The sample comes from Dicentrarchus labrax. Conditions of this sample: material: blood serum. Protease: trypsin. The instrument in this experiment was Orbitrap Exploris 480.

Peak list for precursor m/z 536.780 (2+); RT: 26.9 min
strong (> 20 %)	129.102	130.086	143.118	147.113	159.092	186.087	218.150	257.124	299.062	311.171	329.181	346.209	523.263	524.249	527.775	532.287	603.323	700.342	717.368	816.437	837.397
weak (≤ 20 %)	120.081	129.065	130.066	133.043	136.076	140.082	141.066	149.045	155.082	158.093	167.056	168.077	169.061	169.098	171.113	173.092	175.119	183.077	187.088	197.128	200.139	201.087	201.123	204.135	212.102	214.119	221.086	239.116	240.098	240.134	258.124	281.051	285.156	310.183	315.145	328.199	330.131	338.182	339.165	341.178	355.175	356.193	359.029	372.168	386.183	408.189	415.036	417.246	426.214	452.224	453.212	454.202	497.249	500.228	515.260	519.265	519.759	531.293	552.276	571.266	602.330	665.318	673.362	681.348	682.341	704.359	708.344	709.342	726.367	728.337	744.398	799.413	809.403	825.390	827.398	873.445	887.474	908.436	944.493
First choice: QGAVNAWQAK (almost certain)
Share of listed intensity explained: 68%; Backbone bonds with an ion: 9 of 9; Protein match: ferroxidase (f5, A0A8C4P120); Protein positions: 1869-1878; Residues the ladder does not order: none
Annotation: GA internal (129.065), y1-H2O (129.102), y1-NH3 (130.086), AV-CO internal (143.118), y1 (147.113), a2 (158.093), immonium W (159.092), b2-H2O (168.077), b2-NH3 (169.061), AV internal (171.113), b2 (186.087), y2-H2O (200.139), y2-NH3 (201.123), VN internal (214.119), y2 (218.150), b3-H2O (239.116), b3-NH3 (240.098), b3 (257.124), AW internal (258.124), AVN internal (285.156), WQ internal (315.145), y3-H2O (328.199), y3-NH3 (329.181), b4-H2O (338.182), b4-NH3 (339.165), y3 (346.209), b4 (356.193), NAW internal (372.168), AWQ internal (386.183), b5-H2O (452.224), b5-NH3 (453.212), NAWQ internal (500.228), y4-NH3 (515.260), b6-H2O (523.263), b6-NH3 (524.249), precursor-H2O^2 (527.775), y4 (532.287), y5 (603.323), y6-NH3 (700.342), b7-H2O (709.342), y6 (717.368), y7-NH3 (799.413), y7 (816.437), b8-H2O (837.397), y8 (887.474), b9-H2O (908.436), y9 (944.493)